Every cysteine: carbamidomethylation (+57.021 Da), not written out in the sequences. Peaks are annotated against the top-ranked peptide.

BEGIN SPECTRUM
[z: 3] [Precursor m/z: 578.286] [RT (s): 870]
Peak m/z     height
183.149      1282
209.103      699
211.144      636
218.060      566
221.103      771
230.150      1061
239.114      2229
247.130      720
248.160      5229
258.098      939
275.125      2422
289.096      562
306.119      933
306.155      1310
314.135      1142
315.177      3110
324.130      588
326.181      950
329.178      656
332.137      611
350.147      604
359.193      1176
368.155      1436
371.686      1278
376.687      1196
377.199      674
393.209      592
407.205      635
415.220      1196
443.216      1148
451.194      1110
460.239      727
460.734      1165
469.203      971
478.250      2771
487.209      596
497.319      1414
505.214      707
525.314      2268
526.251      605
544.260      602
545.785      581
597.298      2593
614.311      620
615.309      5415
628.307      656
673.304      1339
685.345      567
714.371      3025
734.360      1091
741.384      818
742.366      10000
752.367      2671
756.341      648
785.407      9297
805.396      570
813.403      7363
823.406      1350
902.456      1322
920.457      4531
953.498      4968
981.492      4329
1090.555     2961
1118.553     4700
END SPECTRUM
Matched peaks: 183.149 int(PL-CO), 209.103 int(AH), 211.144 int(PL), 218.060 int(CG), 221.103 int(HT-H2O), 230.150 y2-H2O, 239.114 int(HT), 247.130 int(HH-CO), 248.160 y2, 275.125 int(HH), 289.096 int(CGA), 306.155 int(PAH), 315.177 b3, 350.147 int(HTE-H2O), 359.193 y3-H2O, 368.155 int(HTE), 371.686 b7^2, 376.687 y6^2, 377.199 y3, 407.205 b8^2, 443.216 int(PAHH), 460.239 y4-H2O, 460.734 y8^2, 469.203 int(HTET), 478.250 y4, 497.319 a5, 505.214 int(HHTE), 525.314 b5, 544.260 int(PAHHT), 597.298 y5-H2O, 615.309 y5, 628.307 b12^2, 673.304 int(PAHHTE), 685.345 b6, 714.371 a7, 734.360 y6-H2O, 742.366 b7, 752.367 y6, 785.407 a8, 805.396 y7-H2O, 813.403 b8, 823.406 y7, 902.456 y8-H2O, 920.457 y8, 953.498 a10, 981.492 b10, 1090.555 a11, 1118.553 b11
Best match: TGRPLCGAPAHHTETK - 90%
PTMs: only the fixed ones
Matched intensity: 90%
Bond coverage: 11 of 15
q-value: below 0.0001
Source protein: Cilia- and flagella-associated protein 52 (LMXM_28_1110, E9AZS9)
Taxon: Leishmania mexicana
Residues whose order the peaks leave open: T1-R3, P4-L5, T15-K16

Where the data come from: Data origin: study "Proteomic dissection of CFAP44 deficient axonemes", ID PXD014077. Sample: Leishmania mexicana MHOM/GT/2001/U1103. Enzyme: trypsin. Mass spectrometer: Q Exactive. Fragmentation method: HCD.